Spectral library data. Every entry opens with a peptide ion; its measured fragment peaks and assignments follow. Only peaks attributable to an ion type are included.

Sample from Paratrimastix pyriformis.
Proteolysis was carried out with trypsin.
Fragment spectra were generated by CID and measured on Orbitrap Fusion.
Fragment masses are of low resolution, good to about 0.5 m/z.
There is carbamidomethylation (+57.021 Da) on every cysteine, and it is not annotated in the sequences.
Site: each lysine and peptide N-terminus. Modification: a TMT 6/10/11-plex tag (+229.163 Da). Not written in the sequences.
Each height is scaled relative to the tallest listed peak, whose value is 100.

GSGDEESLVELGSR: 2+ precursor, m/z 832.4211
<peaks>
287.30, 5% (b1)
319.25, 5% (y3)
374.23, 6% (b2)
431.36, 6% (b3)
432.28, 46% (y4)
546.25, 100% (b4)
547.28, 6% (b4 M+1)
561.32, 12% (y5)
660.30, 8% (y6)
675.36, 23% (b5)
773.56, 9% (y7)
804.48, 33% (b6)
805.34, 5% (b6 M+1)
823.39, 72% (precursor-18(2+))
860.58, 39% (y8)
976.53, 6% (a8)
986.45, 7% (b8-18)
989.57, 27% (y9)
1004.56, 33% (b8)
1100.60, 13% (y10-18)
1103.62, 44% (b9)
1118.68, 94% (y10)
1119.62, 17% (y10 M+1)
1215.79, 5% (y11-18)
1290.73, 5% (y12)
1377.66, 6% (y13)
1402.81, 5% (b12)
1489.77, 10% (b13)
</peaks>
How sure: firm

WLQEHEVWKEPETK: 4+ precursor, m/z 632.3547
<peaks>
352.27, 4% (y4(2+))
376.29, 3% (y1)
416.36, 2% (b1)
462.45, 50% (b5(2+))
477.35, 10% (y2)
478.32, 2% (y2 M+1)
527.05, 100% (b6(2+))
529.36, 5% (b2)
565.89, 34% (b9(3+))
576.61, 51% (b7(2+))
581.19, 18% (y10(3+))
595.60, 32% (y6(2+))
606.43, 3% (y3)
608.97, 98% (b10(3+))
657.36, 9% (b3)
658.42, 4% (b3 M+1)
669.53, 5% (b8(2+))
688.69, 93% (y7(2+))
703.47, 46% (y4)
738.28, 93% (y8(2+))
786.40, 27% (b4)
787.48, 10% (b4 M+1)
802.87, 61% (y9(2+))
814.51, 2% (y5-18)
832.51, 8% (y5)
833.56, 3% (y5 M+1)
871.34, 8% (y10(2+))
912.89, 14% (b10(2+))
923.54, 3% (b5)
</peaks>
How sure: firm

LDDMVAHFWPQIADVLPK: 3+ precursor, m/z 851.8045
<peaks>
376.31, 21% (y1)
473.29, 89% (y2)
474.22, 31% (y2 M+1)
506.39, 66% (b7(2+))
573.27, 14% (b3)
580.06, 100% (b8(2+))
586.43, 37% (y3)
605.58, 37% (y9(2+))
672.82, 46% (b9(2+))
685.55, 21% (y4)
698.89, 39% (y10(2+))
721.52, 17% (b10(2+))
785.45, 27% (b11(2+) or b5-18)
800.52, 27% (y5)
803.45, 16% (b5)
842.35, 28% (b12(2+))
871.54, 27% (y6)
874.59, 25% (b6)
875.52, 16% (b6 M+1)
935.39, 46% (b14(2+))
984.79, 78% (y7 or b15(2+))
1011.72, 18% (b7)
1040.99, 18% (b16(2+))
1095.77, 9% (y8-17)
1209.84, 54% (y9)
1210.83, 49% (y9 M+1)
1344.80, 39% (b9)
1345.91, 23% (b9 M+1)
1396.08, 9% (y10)
</peaks>
How sure: firm